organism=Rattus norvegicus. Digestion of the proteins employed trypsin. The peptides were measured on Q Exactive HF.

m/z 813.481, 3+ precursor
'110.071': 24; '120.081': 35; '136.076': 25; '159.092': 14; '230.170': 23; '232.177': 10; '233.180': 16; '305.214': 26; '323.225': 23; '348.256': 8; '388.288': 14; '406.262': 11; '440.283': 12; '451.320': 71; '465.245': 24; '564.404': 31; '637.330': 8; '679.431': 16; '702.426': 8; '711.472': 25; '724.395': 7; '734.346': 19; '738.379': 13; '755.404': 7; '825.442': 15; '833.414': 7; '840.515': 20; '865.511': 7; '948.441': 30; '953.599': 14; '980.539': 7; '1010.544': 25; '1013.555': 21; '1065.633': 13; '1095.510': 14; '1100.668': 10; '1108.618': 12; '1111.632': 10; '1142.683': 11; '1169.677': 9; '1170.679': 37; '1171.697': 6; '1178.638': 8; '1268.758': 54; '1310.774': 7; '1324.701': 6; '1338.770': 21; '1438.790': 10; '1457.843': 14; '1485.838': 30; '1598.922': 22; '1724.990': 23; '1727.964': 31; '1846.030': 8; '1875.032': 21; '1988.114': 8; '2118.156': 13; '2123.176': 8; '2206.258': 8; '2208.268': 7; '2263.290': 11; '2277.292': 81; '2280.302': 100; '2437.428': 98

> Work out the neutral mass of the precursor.
The value is 2437.421 Da, the product of (m/z − 1.00728) and 3.

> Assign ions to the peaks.
451.320,y1
564.404,y2
711.472,y3
840.515,y4
953.599,y5
1100.668,y6
1171.697,y7
1268.758,y8
406.262,b1
637.330,b3
738.379,b4
1170.679,b5
1338.770,b7
1485.838,b8
1598.922,b9
1727.964,b10
1875.032,b11
1988.114,b12
1142.683,a5
1310.774,a7
1457.843,a8
120.081,immonium F
305.214,intact tag

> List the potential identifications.
[TMTpro]-TC[Carbamidomethyl]ATK[TMTpro]PAFLEFLK[TMTpro]
Confidence: 0.99

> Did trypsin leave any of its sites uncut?
Count: 0.